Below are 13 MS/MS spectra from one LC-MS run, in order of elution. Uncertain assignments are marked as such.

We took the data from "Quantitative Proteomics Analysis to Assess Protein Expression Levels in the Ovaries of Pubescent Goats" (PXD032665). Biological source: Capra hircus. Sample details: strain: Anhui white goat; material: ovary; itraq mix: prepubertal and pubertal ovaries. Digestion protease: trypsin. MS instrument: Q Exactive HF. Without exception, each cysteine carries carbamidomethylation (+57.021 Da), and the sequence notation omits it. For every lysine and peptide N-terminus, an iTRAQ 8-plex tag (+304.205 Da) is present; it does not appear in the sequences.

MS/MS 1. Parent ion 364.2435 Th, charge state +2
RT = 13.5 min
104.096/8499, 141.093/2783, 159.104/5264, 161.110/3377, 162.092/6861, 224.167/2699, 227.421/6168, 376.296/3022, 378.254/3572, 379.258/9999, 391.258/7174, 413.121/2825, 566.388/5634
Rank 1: no peptide assigned
Neutral mass: 726.472 Da

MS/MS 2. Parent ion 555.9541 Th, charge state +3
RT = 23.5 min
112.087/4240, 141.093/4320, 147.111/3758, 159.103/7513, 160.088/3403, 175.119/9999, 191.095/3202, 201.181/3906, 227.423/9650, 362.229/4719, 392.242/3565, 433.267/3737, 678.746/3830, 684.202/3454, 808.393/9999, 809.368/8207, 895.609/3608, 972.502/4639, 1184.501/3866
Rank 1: unknown
Neutral mass: 1664.840 Da

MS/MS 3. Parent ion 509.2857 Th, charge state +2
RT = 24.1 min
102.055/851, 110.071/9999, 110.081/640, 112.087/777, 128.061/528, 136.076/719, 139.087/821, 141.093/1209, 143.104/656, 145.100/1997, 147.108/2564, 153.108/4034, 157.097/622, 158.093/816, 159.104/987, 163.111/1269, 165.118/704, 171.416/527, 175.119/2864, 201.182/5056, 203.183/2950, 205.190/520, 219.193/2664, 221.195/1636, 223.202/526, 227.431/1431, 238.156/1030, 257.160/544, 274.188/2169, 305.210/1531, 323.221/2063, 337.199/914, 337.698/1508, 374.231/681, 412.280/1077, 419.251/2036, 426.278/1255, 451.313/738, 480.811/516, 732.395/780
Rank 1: unknown
Neutral mass: 1016.557 Da

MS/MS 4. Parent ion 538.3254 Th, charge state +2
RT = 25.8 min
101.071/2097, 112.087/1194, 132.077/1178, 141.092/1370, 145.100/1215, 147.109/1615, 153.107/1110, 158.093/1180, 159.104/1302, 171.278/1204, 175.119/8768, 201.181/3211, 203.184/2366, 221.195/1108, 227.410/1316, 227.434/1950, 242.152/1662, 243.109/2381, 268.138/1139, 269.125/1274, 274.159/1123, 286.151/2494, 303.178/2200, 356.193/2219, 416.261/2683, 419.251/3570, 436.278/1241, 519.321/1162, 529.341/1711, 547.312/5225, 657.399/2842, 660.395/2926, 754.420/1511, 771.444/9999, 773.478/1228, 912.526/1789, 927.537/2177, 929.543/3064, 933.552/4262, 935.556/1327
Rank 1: GGAGLLAGR, 65%
Neutral mass: 1074.636 Da
Fragment assignments: 112.087 immonium R-NH3, 158.093 y1-NH3, 175.119 y1, 286.151 y3-NH3, 303.178 y3, 416.261 y4, 419.251 b2, 529.341 y5, 547.312 b4, 657.399 y7, 660.395 b5, 773.478 b6

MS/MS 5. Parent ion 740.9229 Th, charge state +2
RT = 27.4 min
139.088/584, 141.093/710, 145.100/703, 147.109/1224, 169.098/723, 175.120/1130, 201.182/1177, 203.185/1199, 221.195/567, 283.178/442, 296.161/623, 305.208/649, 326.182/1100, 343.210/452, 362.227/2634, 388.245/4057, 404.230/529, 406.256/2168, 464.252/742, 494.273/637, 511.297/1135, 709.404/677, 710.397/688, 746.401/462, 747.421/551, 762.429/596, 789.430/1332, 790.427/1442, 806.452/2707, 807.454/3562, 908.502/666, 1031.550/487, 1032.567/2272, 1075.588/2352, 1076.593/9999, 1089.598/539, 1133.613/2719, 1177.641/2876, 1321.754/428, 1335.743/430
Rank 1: TPATPPTPAPAR, 95%
Elemental formula: C59[13C]7H109N18[15N]O19
Neutral mass: 1479.831 Da
Fragment assignments: 175.120 y1, 296.161 internal TPP, 326.182 y3-NH3, 343.210 y3, 406.256 b1, 464.252 internal PATPP, 494.273 y5-NH3, 511.297 y5, 709.404 y7, 789.430 y8-NH3, 806.452 y8, 1075.588 y11

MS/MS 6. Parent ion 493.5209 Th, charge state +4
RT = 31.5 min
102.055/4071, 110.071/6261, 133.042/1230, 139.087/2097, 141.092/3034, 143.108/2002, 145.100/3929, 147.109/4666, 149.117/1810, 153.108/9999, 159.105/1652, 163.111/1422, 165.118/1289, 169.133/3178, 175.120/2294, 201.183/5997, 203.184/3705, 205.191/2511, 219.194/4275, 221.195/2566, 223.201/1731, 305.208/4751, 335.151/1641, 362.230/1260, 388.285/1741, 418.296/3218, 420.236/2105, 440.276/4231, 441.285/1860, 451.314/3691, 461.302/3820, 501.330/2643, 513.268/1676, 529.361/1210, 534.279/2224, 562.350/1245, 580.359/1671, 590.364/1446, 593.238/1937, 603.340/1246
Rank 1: LTAENLKEECR, 65%
Neutral mass: 1970.054 Da
Fragment assignments: 102.055 immonium E, 133.042 immonium C(cam), 175.120 y1, 335.151 y2, 418.296 b1, 501.330 b2-H2O, 513.268 y5++, 593.238 y4

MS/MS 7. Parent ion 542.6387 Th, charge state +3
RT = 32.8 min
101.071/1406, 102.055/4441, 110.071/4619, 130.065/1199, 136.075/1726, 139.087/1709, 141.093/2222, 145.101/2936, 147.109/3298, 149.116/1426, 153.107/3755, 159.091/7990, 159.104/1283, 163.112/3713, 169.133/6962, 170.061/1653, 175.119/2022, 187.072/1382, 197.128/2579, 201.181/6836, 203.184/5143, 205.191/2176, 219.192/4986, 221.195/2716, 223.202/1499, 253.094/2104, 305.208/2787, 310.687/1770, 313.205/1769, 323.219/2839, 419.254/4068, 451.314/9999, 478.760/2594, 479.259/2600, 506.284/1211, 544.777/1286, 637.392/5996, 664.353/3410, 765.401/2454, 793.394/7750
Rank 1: NSTGEPVWK, 90%
Elemental formula: C59[13C]14H116N18[15N]2O21
Protein's organism: Capra hircus
Neutral mass: 1624.894 Da
Fragment assignments: 102.055 immonium E, 159.091 immonium W, 305.208 cleaved tag, 310.687 y2-NH3++, 419.254 b1, 451.314 y1, 506.284 b2, 637.392 y2, 664.353 b4, 765.401 a5, 793.394 b5

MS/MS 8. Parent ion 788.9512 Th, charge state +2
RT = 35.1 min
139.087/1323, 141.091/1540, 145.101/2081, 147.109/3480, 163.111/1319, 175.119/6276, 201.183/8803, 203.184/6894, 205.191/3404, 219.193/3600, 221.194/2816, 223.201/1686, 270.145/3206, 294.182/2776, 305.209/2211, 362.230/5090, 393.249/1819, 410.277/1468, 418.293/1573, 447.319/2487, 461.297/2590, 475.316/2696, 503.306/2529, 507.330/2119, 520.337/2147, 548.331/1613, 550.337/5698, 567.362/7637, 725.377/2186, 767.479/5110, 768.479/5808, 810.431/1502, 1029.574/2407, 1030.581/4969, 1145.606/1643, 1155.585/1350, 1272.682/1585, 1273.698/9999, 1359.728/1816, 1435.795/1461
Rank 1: unidentified
Neutral mass: 1575.888 Da

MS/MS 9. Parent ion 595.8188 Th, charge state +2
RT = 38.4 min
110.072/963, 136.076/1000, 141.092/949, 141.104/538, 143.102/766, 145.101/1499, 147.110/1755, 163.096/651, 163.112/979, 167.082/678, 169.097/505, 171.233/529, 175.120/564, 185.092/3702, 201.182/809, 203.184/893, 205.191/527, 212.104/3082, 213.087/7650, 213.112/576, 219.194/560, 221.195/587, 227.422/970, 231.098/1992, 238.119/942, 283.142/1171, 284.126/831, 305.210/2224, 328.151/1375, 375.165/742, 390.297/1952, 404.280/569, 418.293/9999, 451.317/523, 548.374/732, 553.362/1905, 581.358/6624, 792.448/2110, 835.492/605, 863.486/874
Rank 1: IYPNAPDP, 70%
Neutral mass: 1189.623 Da
Fragment assignments: 136.076 immonium Y, 169.097 internal AP, 212.104 internal PN, 213.087 y2-H2O, 231.098 y2, 305.210 cleaved tag, 328.151 y3, 375.165 internal YPN, 390.297 a1, 418.293 b1, 553.362 a2, 581.358 b2, 792.448 b4, 835.492 a5, 863.486 b5

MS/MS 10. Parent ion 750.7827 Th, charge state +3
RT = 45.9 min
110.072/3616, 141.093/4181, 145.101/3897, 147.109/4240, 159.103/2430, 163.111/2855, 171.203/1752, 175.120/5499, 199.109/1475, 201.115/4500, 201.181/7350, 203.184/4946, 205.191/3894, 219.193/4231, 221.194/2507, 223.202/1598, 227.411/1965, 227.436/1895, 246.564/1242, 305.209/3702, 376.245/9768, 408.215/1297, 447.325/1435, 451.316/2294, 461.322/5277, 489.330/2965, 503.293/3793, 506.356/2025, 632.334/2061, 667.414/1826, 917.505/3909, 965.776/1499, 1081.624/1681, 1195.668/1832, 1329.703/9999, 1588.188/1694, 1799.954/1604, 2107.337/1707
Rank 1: AIKPSVEATLESIQR, 85%
Elemental formula: C85[13C]14H172N26[15N]2O30
Neutral mass: 2249.326 Da
Fragment assignments: 175.120 y1, 376.245 b1, 461.322 b3++, 489.330 b2, 503.293 y4, 632.334 y5, 667.414 b7++, 917.505 y8, 1329.703 y12

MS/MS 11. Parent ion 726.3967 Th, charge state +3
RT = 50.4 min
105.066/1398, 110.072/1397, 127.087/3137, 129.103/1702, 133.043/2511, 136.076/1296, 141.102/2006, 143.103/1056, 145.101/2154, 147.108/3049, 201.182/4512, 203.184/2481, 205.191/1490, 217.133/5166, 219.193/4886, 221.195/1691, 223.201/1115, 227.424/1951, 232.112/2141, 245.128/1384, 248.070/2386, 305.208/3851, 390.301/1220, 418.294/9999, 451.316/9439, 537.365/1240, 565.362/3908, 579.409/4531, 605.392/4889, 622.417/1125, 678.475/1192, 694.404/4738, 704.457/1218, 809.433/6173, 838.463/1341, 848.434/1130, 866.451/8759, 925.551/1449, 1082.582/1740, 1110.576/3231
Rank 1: no peptide assigned
Neutral mass: 2176.168 Da

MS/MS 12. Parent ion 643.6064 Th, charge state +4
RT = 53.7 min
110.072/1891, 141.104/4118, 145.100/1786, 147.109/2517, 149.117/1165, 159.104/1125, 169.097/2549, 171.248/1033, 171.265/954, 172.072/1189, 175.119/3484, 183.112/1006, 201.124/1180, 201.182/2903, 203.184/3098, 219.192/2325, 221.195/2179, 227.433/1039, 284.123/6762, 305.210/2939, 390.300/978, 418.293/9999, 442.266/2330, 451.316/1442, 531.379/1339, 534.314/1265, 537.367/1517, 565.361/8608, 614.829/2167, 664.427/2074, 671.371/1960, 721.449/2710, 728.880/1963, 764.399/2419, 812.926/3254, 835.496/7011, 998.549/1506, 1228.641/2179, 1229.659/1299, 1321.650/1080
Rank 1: not identified
Neutral mass: 2570.396 Da

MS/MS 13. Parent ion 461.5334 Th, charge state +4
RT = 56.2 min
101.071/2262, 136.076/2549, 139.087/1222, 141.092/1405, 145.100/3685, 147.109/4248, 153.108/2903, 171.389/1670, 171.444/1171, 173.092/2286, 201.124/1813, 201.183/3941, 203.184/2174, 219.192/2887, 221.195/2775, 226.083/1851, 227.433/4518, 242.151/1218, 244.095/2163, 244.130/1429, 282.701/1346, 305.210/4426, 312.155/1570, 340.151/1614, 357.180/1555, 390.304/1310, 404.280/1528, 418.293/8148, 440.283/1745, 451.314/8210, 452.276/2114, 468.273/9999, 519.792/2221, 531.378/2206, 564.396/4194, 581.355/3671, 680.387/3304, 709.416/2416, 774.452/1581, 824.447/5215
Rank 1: YIQDITAAVLK, 90%
Elemental formula: C71[13C]14H143N19[15N]2O23
Neutral mass: 1842.104 Da
Fragment assignments: 101.071 immonium Q, 136.076 immonium Y, 282.701 y2++, 305.210 cleaved tag, 440.283 a1, 451.314 y1, 468.273 b1, 564.396 y2, 581.355 b2, 709.416 b3, 824.447 b4